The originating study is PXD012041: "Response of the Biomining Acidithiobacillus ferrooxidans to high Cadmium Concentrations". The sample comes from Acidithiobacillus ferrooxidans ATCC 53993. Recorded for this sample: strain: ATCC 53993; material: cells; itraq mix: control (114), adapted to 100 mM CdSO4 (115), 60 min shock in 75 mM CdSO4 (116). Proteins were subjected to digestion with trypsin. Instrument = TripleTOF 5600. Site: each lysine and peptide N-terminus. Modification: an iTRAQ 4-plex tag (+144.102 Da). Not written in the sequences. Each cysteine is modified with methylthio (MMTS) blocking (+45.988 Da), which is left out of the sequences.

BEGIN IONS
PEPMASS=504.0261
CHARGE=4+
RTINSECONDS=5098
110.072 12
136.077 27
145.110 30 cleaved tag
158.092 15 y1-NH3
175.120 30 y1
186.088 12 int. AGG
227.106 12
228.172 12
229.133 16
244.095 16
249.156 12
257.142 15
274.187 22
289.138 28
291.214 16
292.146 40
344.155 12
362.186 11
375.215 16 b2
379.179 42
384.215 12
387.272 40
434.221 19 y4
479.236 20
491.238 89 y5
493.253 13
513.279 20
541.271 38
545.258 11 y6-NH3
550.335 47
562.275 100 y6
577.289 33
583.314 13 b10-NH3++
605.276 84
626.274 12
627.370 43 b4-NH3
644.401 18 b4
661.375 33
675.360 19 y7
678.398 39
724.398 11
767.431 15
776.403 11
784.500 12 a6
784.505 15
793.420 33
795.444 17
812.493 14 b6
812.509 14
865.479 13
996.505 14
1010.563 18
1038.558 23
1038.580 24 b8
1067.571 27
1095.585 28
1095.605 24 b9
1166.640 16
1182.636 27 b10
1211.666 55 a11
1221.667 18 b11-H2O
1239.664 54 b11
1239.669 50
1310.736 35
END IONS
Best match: VMLRPAPEGSGVIAGGAMR
Confidence: confident
Modifications: only the fixed ones | Molecular formula: C83[13C]3H149N26[15N]O24S2 | Error: -1.4 ppm | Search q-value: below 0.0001 | Protein match: Small ribosomal subunit protein uS5 (rpsE, B5ELZ6) | Organism: Acidithiobacillus ferrooxidans | Measured neutral mass: 2012.075 Da | Order taken from the database: V1-M2, L3-R4, P5-A6, P7-E8, G16-M18